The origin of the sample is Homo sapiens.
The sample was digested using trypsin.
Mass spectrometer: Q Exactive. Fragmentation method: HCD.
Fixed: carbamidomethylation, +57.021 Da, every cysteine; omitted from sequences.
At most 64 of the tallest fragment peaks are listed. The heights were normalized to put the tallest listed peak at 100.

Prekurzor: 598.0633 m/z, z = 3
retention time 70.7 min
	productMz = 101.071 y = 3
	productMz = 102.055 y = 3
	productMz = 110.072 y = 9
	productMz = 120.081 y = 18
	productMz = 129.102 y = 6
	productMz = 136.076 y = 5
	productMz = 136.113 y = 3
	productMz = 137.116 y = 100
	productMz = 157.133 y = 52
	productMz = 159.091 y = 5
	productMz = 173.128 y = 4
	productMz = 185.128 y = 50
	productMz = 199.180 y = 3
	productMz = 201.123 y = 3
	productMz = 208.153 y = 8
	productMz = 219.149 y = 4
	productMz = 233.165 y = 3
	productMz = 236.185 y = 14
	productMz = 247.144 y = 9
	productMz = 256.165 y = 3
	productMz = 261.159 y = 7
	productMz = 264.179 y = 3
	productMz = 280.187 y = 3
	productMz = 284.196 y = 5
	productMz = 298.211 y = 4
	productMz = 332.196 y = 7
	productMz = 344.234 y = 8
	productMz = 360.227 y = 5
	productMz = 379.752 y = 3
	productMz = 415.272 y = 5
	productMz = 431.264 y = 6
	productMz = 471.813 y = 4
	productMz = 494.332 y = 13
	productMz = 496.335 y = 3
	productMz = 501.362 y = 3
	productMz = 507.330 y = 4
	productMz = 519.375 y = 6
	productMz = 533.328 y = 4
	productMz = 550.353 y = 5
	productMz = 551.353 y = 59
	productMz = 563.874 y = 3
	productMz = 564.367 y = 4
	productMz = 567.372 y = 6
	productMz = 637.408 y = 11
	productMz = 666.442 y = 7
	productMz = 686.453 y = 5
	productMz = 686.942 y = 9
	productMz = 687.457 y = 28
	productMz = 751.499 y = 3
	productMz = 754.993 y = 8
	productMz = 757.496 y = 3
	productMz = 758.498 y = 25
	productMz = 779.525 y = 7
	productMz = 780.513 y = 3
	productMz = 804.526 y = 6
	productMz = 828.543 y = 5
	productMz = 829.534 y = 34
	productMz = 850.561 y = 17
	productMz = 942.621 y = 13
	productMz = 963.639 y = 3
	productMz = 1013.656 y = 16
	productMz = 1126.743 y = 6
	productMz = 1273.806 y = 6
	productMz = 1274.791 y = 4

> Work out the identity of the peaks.
120.081 (immonium F), 157.133 (a2), 185.128 (b2), 208.153 (internal AK(+8.01)), 219.149 (internal VF-28), 233.165 (internal FL-28), 236.185 (internal VK(+8.01)), 247.144 (internal VF), 256.165 (internal ALA), 261.159 (internal FL), 284.196 (b3), 298.211 (y2), 332.196 (internal FLA), 344.234 (y6(2+)), 360.227 (internal VFL), 379.752 (y7(2+)), 415.272 (y8(2+)), 431.264 (internal VFLA), 471.813 (y9(2+)), 494.332 (y4), 496.335 (internal K(+8.01)VFL), 501.362 (b5-18), 507.330 (y10(2+)), 519.375 (b5), 551.353 (y5), 563.874 (y11(2+)), 637.408 (y12(2+)), 666.442 (b6), 686.942 (y13(2+)), 687.457 (y6), 754.993 (y14(2+)), 758.498 (y7), 779.525 (b7), 804.526 (b16(2+)), 829.534 (y8), 850.561 (b8), 942.621 (y9), 963.639 (b9), 1013.656 (y10), 1126.743 (y11), 1273.806 (y12)

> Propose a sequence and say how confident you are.
- AIVK(+8.01)VFLALAAK(+8.01)GPVLR(+10.01) 99%

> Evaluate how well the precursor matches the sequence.
Since the calculated m/z is 598.0642, the error works out to -1.6 ppm.